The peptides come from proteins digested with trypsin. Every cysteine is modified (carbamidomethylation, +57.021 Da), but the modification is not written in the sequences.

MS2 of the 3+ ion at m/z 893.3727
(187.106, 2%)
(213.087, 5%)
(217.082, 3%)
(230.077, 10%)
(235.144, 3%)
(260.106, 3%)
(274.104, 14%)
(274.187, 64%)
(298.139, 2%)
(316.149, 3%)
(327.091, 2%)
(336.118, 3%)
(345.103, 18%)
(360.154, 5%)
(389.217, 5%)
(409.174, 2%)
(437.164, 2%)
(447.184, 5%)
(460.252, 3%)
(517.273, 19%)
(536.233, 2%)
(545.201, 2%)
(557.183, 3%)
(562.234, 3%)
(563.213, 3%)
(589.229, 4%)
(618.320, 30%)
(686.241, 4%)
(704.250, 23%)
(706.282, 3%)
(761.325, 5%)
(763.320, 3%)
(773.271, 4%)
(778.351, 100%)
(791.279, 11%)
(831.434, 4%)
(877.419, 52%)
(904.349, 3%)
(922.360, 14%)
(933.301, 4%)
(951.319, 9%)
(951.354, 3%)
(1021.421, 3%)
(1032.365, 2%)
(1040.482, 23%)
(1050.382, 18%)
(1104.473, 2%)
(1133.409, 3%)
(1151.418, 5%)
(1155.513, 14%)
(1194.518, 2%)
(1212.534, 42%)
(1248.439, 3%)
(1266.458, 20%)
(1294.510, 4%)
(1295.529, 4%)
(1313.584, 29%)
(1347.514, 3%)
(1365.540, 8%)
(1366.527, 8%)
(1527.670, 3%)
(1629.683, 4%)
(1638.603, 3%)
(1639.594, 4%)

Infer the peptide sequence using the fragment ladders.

The precursor appears at m/z 893.3727 with charge 3+; its neutral mass is 2677.096 Da.

Take water plus a proton (19.018) as the start and read the y series from the C-terminus:
y2 274.187: +255.169 = a gap (could be R + V, in either order)
y3 389.217: +115.030 = D
y4 460.252: +71.035 = A
y5 517.273: +57.021 = G
y6 618.320: +101.047 = T
y7 778.351: +160.031 = C(+57.02)
y8 877.419: +99.068 = V
y9 1040.482: +163.063 = Y
y10 1155.513: +115.031 = D
y11 1212.534: +57.021 = G
y12 1313.584: +101.050 = T
y14 1527.670: +214.086 = a gap (could be D + V, in either order)
From: last y ion; to: whole peptide (MH+); difference: 1150.43 = a gap (residues unknown)

The b ladder begins at 1.007 (a proton) and is read from the N-terminus:
b(n) 230.077: +229.070 = a gap (could be D + N, in either order)
b(n) 345.103: +115.026 = D
b(n) 557.183: +212.080 = a gap (could be D + P, in either order)
b(n) 704.250: +147.067 = F
b(n) 791.279: +87.029 = S
b(n) 951.319: +160.040 = C(+57.02)
b(n) 1050.382: +99.063 = V
b(n) 1151.418: +101.036 = T
b(n) 1266.458: +115.040 = D
b(n) 1365.540: +99.082 = V

These steps get as far as [229.070 Da]D[212.080 Da]FSCVTDVTGDYVCTGAD[255.169 Da], leaving the gaps open.

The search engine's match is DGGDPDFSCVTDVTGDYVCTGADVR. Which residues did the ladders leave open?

DGG accounts for the 229.070 gap (calc. 229.070).
PD accounts for the 212.080 gap (calc. 212.080).
VR accounts for the 255.169 gap (calc. 255.170).
Its calculated mass is 2677.091 Da, and the precursor gives 2677.096.

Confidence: 99%
Matched peaks:
mz,ion
274.19,y2
389.22,y3
460.25,y4
517.27,y5
618.32,y6
778.35,y7
877.42,y8
1040.48,y9
1155.51,y10
1212.53,y11
1313.58,y12
1527.67,y14
230.08,b3
345.10,b4
557.18,b6
704.25,b7
791.28,b8
951.32,b9
1050.38,b10
1151.42,b11
1266.46,b12
1365.54,b13
1638.60,b16
761.33,y7-NH3
1194.52,y11-H2O
327.09,b4-H2O
686.24,b7-H2O
773.27,b8-H2O
933.30,b9-H2O
1032.37,b10-H2O
1133.41,b11-H2O
1248.44,b12-H2O
1347.51,b13-H2O
213.09,DP internal
217.08,TD internal
260.11,CV internal
274.10,TGD internal
298.14,VTD-H2O internal
316.15,VTD internal
336.12,GDY internal
360.15,PDF internal
437.16,TGDY internal
447.18,PDFS internal
706.28,PDFSCV internal
1639.59,b16 iso1